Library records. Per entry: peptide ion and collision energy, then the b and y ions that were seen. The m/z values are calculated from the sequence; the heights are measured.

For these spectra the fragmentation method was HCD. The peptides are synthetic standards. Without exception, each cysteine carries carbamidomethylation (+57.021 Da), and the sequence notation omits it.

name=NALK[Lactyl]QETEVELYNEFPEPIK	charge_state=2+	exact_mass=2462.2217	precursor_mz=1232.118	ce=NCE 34
n,mz,Rel. Int.,label
1,147.113,129,y1
2,186.087,371,b2
3,260.197,54,y2
4,299.171,589,b3
5,357.250,899,y3
6,486.292,57,y4
7,499.287,270,b4
8,583.345,999,y5
9,627.346,41,b5
10,730.413,429,y6
11,756.389,103,b6
12,857.436,29,b7
13,859.456,124,y7
14,973.499,310,y8
15,986.479,50,b8
16,1085.547,43,b9
17,1136.562,319,y9
18,1249.646,194,y10
19,1378.689,365,y11
20,1477.757,256,y12
21,1606.800,125,y13
22,1707.848,206,y14
23,1836.890,128,y15
24,1964.949,40,y16
//

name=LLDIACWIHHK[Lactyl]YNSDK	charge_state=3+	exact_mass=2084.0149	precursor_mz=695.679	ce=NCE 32
n,mz,Rel. Int.,label
1,147.113,719,y1
2,227.175,674,b2
3,262.140,325,y2
4,342.202,999,b3
5,349.172,161,y3
6,455.286,120,b4
7,463.215,312,y4
8,482.230,199,y7^2
9,550.760,298,y8^2
10,607.302,313,y9^2
11,626.278,247,y5
12,630.321,31,b10^2
13,811.911,84,b12^2
14,826.394,349,y6
15,868.932,100,b13^2
16,872.433,29,b7
17,929.931,54,y14^2
18,963.453,248,y7
19,985.518,133,b8
20,1100.512,339,y8
21,1399.675,35,y10
//

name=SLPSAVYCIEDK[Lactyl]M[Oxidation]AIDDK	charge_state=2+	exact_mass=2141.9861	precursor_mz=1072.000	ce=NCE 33
n,mz,Rel. Int.,label
1,147.113,759,y1
2,201.123,528,b2
3,262.140,599,y2
4,377.167,999,y3
5,385.208,270,b4
6,456.245,417,b5
7,490.251,316,y4
8,561.288,642,y5
9,708.323,432,y6
10,908.439,617,y7
11,1023.466,744,y8
12,1120.534,479,b10
13,1152.509,607,y9
14,1265.593,557,y10
15,1582.713,878,b13
//

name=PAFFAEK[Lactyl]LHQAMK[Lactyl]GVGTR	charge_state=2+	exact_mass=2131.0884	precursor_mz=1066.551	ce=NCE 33
n,mz,Rel. Int.,label
1,169.097,266,b2
2,175.119,303,y1
3,316.166,355,b3
4,333.188,130,y3
5,432.257,46,y4
6,463.234,125,b4
7,489.278,205,y5
8,534.271,109,b5
9,578.798,43,y10^2
10,663.314,162,b6
11,689.394,142,y6
12,735.398,46,y12^2
13,799.920,55,y13^2
14,820.435,178,y7
15,863.430,216,b7
16,891.472,371,y8
17,908.972,95,y15^2
18,976.514,105,b8
19,982.507,109,y16^2
20,1018.025,87,y17^2
21,1019.530,415,y9
22,1113.573,163,b9
23,1156.589,999,y10
24,1241.631,117,b10
25,1269.673,530,y11
26,1312.668,83,b11
27,1443.709,74,b12
28,1469.789,307,y12
29,1598.832,185,y13
30,1643.825,63,b13
31,1669.869,217,y14
32,1816.937,94,y15
//

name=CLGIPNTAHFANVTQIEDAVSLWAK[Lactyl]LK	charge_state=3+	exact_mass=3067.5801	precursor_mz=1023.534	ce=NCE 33
n,mz,Rel. Int.,label
1,147.113,338,y1
2,260.197,210,y2
3,331.143,919,b3
4,460.313,538,y3
5,531.350,522,y4
6,717.429,670,y5
7,830.513,283,y6
8,917.545,999,y7
9,1016.614,336,y8
10,1087.651,165,y9
11,1111.535,143,b10
12,1202.678,530,y10
13,1313.187,355,y23^2
14,1331.721,772,y11
15,1444.805,292,y12
16,1572.863,144,y13
17,1673.911,190,y14
18,1958.059,117,y17
//

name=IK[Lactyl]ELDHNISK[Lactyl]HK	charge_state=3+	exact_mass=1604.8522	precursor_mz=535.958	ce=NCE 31
n,mz,Rel. Int.,label
1,147.113,587,y1
2,284.172,306,y2
3,286.164,23,y4^2
4,314.207,325,b2
5,336.184,17,b5^2
6,342.706,11,y5^2
7,399.727,31,y6^2
8,404.714,161,b6^2
9,443.250,236,b3
10,461.735,210,b7^2
11,468.257,228,y7^2
12,484.288,107,y3
13,518.277,291,b8^2
14,525.770,125,y8^2
15,561.793,4,b9^2
16,571.320,464,y4
17,582.312,166,y9^2
18,646.833,655,y10^2
19,661.851,2,b10^2
20,671.361,128,b5
21,684.404,213,y5
22,730.381,72,b11^2
23,746.891,999,y11^2
24,798.447,259,y6
25,808.420,15,b6
26,922.463,114,b7
27,935.506,109,y7
28,1035.547,30,b8
29,1050.533,84,y8
30,1122.579,14,b9
31,1163.617,27,y9
32,1292.659,4,y10
33,1322.695,6,b10
//

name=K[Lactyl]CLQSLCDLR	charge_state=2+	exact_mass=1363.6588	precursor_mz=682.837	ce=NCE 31
n,mz,Rel. Int.,label
1,175.119,701,y1
2,288.203,999,y2
3,403.230,62,y3
4,474.238,433,b3
5,602.297,46,b4
6,962.443,43,b7
//